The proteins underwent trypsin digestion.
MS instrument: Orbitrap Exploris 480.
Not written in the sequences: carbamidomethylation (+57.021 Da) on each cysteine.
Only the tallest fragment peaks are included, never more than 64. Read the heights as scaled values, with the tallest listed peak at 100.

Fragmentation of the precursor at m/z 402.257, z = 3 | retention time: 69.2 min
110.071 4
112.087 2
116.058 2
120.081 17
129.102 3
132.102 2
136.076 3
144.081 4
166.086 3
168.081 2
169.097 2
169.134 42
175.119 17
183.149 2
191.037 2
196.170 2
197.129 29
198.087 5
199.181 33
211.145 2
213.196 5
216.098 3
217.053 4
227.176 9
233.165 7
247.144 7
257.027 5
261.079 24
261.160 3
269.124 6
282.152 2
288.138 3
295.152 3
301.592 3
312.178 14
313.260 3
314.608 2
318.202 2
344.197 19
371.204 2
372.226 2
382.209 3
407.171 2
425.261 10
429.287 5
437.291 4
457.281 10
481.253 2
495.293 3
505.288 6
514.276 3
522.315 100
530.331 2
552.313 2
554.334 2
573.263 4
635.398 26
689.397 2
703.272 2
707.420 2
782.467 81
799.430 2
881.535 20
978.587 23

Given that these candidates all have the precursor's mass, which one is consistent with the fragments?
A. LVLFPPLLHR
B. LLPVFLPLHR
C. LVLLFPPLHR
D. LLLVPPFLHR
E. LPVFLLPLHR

B, namely LLPVFLPLHR. Matched b and y ions by option: 5 for A, 10 for B, 4 for C, 5 for D and 8 for E.

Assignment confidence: confident, 99%
Peak labels: imm H at 110.071 | imm R-NH3 at 112.087 | imm F at 120.081 | internal-PV-CO at 169.134 | y1 at 175.119 | internal-LP-CO at 183.149 | internal-PV at 197.129 | a2 at 199.181 | internal-LP at 211.145 | b2 at 227.176 | internal-FL-CO at 233.165 | internal-VF at 247.144 | internal-FL at 261.160 | y2-NH3 at 295.152 | y2 at 312.178 | y5^2 at 318.202 | internal-PVF at 344.197 | y3 at 425.261 | internal-LPVF at 457.281 | y4-NH3 at 505.288 | y4 at 522.315 | internal-PVFLP at 554.334 | y5 at 635.398 | y6 at 782.467 | y7 at 881.535 | y8 at 978.587